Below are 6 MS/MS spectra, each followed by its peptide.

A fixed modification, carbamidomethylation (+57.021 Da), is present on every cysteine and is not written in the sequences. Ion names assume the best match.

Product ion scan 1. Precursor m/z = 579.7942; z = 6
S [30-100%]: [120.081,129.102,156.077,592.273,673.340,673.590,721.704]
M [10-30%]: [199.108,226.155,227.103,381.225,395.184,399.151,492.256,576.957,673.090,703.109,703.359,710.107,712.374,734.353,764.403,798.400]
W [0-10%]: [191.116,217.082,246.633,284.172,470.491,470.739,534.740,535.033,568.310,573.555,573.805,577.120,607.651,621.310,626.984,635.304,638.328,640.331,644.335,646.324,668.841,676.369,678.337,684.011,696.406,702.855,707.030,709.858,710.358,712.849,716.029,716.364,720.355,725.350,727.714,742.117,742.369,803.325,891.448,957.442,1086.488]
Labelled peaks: 120.081 [F immonium]; 156.077 [y1]; 191.116 [y3²⁺]; 199.108 [internal TP]; 217.082 [a2]; 226.155 [internal KP]; 227.103 [internal PE]; 246.633 [y4-NH3²⁺]; 284.172 [y2]; 381.225 [y3]; 395.184 [y10³⁺]; 399.151 [internal PEGD]; 492.256 [y4-NH3]; 534.740 [y9-H2O²⁺]; 568.310 [internal PKDNL]; 576.957 [precursor-NH3⁶⁺]; 577.120 [precursor-NH3⁶⁺ 13C]; 592.273 [y10²⁺]; 607.651 [b15³⁺]; 626.984 [y16³⁺]; 635.304 [b10²⁺]; 638.328 [y5]; 684.011 [b17³⁺]; 696.406 [internal PKDNLK]; 703.359 [y18³⁺]; 721.704 [b18³⁺]; 725.350 [b12-H2O²⁺]; 734.353 [b12²⁺]; 764.403 [b19³⁺]; 798.400 [b13²⁺]; 891.448 [y15²⁺]; 957.442 [y8]; 1086.488 [y9]
ID: DEWRPAERQTPTKPKDNLKPEGDFEQPKH (confidence 0.99)
Bonds covered: 15 of 28
Source protein: Titin isoform X1 (LOC113495447, A0A7E5VNR1)
Species: Trichoplusia ni

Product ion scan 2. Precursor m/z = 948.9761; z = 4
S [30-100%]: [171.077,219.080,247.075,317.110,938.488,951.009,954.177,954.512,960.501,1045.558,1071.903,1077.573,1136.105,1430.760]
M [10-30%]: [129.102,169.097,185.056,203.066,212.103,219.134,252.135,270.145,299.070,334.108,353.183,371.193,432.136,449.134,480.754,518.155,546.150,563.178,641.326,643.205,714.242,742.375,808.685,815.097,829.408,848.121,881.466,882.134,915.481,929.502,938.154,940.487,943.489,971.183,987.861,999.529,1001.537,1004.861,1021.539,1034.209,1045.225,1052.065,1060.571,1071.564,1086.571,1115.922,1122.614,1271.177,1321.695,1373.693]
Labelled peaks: 169.097 [internal PA]; 185.056 [internal SD-H2O]; 203.066 [internal SD]; 212.103 [internal NP]; 219.080 [a2]; 219.134 [y2]; 247.075 [b2]; 252.135 [internal PAT-H2O]; 270.145 [internal PAT]; 317.110 [internal SDN]; 334.108 [b3]; 371.193 [internal PATT]; 449.134 [b4]; 480.754 [y9²⁺]; 546.150 [b5-NH3]; 563.178 [b5]; 641.326 [internal PSNKDV]; 643.205 [b6-NH3]; 714.242 [b7-NH3]; 954.177 [y26³⁺]; 954.512 [y26³⁺ 13C]; 960.501 [y9]; 987.861 [y27³⁺]; 1021.539 [y28³⁺]; 1045.225 [y29³⁺]; 1045.558 [y29³⁺ 13C]; 1077.573 [y30³⁺]; 1373.693 [y14]; 1430.760 [y26²⁺]
ID: DMSDNPATTPNQLVLRHCIQKGGAEVPSNKDVTSL (confidence 0.90)
Bonds covered: 11 of 34
Source protein: F-box-like/WD repeat-containing protein TBL1XR1 (LOC113492719, A0A7E5VCX7)
Protein positions: 188-222
Species: Trichoplusia ni

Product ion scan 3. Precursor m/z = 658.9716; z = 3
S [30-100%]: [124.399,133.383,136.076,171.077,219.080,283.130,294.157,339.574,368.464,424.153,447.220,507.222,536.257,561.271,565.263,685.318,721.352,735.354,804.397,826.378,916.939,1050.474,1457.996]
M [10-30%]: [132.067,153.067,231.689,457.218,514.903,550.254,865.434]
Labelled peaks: 136.076 [Y immonium]; 219.080 [a2]; 283.130 [y2]; 294.157 [internal GVH]; 507.222 [y4]; 685.318 [b11²⁺]; 826.378 [y7]; 1050.474 [b8]
ID: DMFRKNEEVYGVHSTY (confidence 0.90)
Bonds covered: 5 of 15
Source protein: Ataxin-2-like protein (LOC113495904, A0A7E5VQT9)
Protein positions: 181-196
Species: Trichoplusia ni

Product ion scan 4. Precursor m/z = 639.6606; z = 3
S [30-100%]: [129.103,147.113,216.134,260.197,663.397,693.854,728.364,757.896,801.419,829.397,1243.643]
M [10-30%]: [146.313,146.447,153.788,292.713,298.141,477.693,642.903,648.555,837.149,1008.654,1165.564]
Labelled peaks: 129.103 [y1-H2O]; 147.113 [y1]; 260.197 [y2]; 298.141 [b3-H2O]; 693.854 [y12²⁺]; 757.896 [y13²⁺]; 801.419 [y14²⁺]; 829.397 [b15²⁺]
ID: DSISKGESPQRNKDDLK (confidence 0.90)
Bonds covered: 5 of 16
Source protein: Mediator of RNA polymerase II transcription subunit 1 (LOC113498586, A0A7E5W2F2)
Protein positions: 1464-1480
Species: Trichoplusia ni

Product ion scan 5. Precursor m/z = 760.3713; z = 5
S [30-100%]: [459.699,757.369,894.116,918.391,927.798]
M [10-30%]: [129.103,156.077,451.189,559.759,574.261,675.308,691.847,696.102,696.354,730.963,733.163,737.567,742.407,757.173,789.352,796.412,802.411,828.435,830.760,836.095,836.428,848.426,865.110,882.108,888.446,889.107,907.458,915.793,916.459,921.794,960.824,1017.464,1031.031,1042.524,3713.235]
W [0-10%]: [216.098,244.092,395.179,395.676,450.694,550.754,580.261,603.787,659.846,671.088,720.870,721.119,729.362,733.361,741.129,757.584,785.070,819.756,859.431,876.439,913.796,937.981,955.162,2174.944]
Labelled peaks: 156.077 [y1]; 216.098 [internal SQ]; 244.092 [internal NE]; 395.179 [b7²⁺]; 450.694 [b8-H2O²⁺]; 451.189 [b8-NH3²⁺]; 459.699 [b8²⁺]; 550.754 [b10-H2O²⁺]; 559.759 [b10²⁺]; 574.261 [b5]; 659.846 [y11²⁺]; 675.308 [b6]; 789.352 [b7]; 802.411 [y21³⁺]; 828.435 [y7]; 836.095 [y22³⁺]; 836.428 [y22³⁺ 13C]; 865.110 [y23³⁺]; 894.116 [y24³⁺]; 918.391 [b8]; 927.798 [y25³⁺]; 937.981 [y16²⁺]; 960.824 [y26³⁺]; 1017.464 [b9]; 1031.031 [y18²⁺]
ID: DSRSQTNEVTSSTESKSVIGRDDTNFKSQTVTRH (confidence 0.90)
Bonds covered: 14 of 33
Source protein: Titin isoform X1 (LOC113495447, A0A7E5VNR1)
Protein positions: 3786-3819
Species: Trichoplusia ni

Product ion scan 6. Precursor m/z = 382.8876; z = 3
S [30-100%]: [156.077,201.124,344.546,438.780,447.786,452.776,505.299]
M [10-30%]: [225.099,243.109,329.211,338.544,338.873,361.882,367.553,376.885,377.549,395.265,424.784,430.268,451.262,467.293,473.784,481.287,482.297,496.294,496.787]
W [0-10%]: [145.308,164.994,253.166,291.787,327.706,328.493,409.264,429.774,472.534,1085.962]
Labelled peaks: 156.077 [y1]; 201.124 [a2]; 225.099 [y2-H2O]; 243.109 [y2]; 327.706 [b5²⁺]; 344.546 [y8³⁺]; 376.885 [precursor-H2O³⁺]; 451.262 [y7-NH3²⁺]; 452.776 [b7²⁺]; 496.294 [b8²⁺]
ID: DLRLRLHSH (confidence 0.90)
Bonds covered: 4 of 8
Source protein: Stromal cell-derived factor 2 (LOC113492843, A0A7E5VDG0)
Protein positions: 47-55
Species: Trichoplusia ni

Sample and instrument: The sample originates from Trichoplusia ni. Sample conditions: strain: High Five cells; material: purified recombinant human UBR4/KCMF1/CALM1 complex with copurified insect proteins; extract: HisTrap affinity and size-exclusion purification. Proteins were proteolysed with Asp-N. Run on Orbitrap Exploris 480, fragmented with HCD.